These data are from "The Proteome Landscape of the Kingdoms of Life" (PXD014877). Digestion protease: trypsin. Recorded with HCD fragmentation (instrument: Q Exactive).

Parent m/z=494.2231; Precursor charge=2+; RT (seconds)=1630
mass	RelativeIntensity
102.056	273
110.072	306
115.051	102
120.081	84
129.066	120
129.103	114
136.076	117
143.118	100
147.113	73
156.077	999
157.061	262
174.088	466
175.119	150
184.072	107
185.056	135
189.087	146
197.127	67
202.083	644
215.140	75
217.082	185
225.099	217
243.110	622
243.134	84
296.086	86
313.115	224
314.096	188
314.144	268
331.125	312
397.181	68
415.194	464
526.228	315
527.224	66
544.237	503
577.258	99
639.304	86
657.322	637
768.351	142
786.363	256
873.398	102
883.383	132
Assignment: NSELETASH
Posterior probability: 99%
Explained intensity: 83%
Observed mass: 986.432 Da
Order not shown by the fragments: none
Peak annotations:
mz,ion
102.056,immonium E
110.072,immonium H
156.077,y1
174.088,a2
184.072,b2-H2O
185.056,b2-NH3
189.087,internal SE-CO
202.083,b2
215.140,internal EL-CO
217.082,internal SE
225.099,y2-H2O
243.110,y2
243.134,internal EL
313.115,b3-H2O
314.096,b3-NH3
314.144,y3
331.125,b3
397.181,y4-H2O
415.194,y4
526.228,y5-H2O
544.237,y5
639.304,y6-H2O
657.322,y6
768.351,y7-H2O
786.363,y7
873.398,y8